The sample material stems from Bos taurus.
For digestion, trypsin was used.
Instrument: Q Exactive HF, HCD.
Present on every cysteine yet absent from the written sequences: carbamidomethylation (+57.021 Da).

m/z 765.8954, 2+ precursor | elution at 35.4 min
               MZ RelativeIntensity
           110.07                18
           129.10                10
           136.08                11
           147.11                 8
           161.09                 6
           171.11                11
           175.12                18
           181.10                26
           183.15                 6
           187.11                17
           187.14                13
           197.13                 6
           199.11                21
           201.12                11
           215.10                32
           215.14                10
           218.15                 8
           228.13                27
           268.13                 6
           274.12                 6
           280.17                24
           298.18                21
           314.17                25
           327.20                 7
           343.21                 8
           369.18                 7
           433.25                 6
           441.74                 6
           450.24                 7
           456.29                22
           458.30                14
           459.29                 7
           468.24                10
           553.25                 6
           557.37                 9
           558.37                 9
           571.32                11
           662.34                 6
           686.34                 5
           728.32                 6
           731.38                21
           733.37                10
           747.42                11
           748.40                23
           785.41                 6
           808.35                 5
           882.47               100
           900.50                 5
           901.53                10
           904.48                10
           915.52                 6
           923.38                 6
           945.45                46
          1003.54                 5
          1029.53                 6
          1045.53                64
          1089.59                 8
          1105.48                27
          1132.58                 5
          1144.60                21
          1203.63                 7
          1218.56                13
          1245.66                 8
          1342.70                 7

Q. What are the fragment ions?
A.
m/z 175.12: y1
m/z 343.21: y3
m/z 456.29: y4
m/z 571.32: y5
m/z 686.34: y6
m/z 785.41: y7
m/z 882.47: y8
m/z 441.74: y8^2
m/z 1045.53: y9
m/z 1144.60: y10
m/z 1245.66: y11
m/z 1342.70: y12
m/z 268.13: b3-H2O
m/z 369.18: b4-H2O
m/z 468.24: b5-H2O
m/z 161.09: a2
m/z 280.17: int. PTV-H2O
m/z 298.18: int. PTV
m/z 136.08: imm Y

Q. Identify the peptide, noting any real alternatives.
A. TSPTVYPVDDLPAR
Confidence in the match: confident
Probable second peptide in the scan: DVVICPDASLEDAK [z=2] - y1 147.11, b2 215.10, y2 218.15, b3 314.17, y6 662.34, y7 733.37, y9 945.45, y10 1105.48